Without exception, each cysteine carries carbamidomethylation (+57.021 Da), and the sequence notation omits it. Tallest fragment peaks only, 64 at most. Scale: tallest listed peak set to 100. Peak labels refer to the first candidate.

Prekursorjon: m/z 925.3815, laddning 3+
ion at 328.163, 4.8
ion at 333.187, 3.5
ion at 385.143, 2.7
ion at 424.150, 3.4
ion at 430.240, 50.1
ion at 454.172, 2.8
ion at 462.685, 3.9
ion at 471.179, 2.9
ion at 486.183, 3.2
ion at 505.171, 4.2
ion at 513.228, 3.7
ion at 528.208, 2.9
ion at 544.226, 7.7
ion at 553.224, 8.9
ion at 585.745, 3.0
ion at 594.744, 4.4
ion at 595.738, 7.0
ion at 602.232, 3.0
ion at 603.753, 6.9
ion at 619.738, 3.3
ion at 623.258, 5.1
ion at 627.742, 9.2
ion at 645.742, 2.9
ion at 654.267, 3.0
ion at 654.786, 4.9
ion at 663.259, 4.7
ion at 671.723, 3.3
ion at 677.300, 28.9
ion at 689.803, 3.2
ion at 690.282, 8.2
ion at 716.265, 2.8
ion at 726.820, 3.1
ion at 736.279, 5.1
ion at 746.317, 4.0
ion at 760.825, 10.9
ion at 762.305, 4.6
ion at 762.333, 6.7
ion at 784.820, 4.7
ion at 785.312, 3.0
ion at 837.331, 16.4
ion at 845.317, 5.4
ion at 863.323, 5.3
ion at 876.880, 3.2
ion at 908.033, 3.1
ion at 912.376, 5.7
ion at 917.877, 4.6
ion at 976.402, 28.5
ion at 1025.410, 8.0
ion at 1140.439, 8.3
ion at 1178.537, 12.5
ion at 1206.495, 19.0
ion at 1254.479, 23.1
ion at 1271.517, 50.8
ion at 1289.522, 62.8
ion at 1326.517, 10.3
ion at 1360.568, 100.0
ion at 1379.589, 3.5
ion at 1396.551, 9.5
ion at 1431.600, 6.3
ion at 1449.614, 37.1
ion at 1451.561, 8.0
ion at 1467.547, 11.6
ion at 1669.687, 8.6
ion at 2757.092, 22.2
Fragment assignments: internal AAAN at 328.163 | y3 at 333.187 | y4 at 430.240 | y8-NH3++ at 454.172 | y8++ at 462.685 | b4 at 505.171 | y11++ at 627.742 | y12++ at 663.259 | y6 at 677.300 | b6-H2O at 716.265 | y15++ at 784.820 | y7 at 837.331 | b7 at 863.323 | b8 at 976.402 | y9 at 1025.410 | y10 at 1140.439 | b10 at 1206.495 | y11 at 1254.479 | b11-H2O at 1289.522 | b12-H2O at 1360.568 | y13 at 1396.551 | b13-H2O at 1431.600 | b13 at 1449.614 | y16 at 1669.687
Possible sequences:
  M(ox)QDNQTELETTAAANDTSCSCPSAR (prob. 99%)
Mass error: +0.0 ppm
Matched intensity: 62%
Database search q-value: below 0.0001
Order not shown by the fragments: M1-N4, Q5-E7, T11-A12, S20-C21, S23-R25

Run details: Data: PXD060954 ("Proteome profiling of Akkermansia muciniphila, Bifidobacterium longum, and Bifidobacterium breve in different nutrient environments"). Taxonomy: Akkermansia muciniphila ATCC BAA-835. Conditions of this sample: strain: ATCC BAA-835; treatment: monoculture; medium: BHI base medium; material: cell pellet; time: 24 h. Protease for the digest: trypsin. MS used: timsTOF Pro.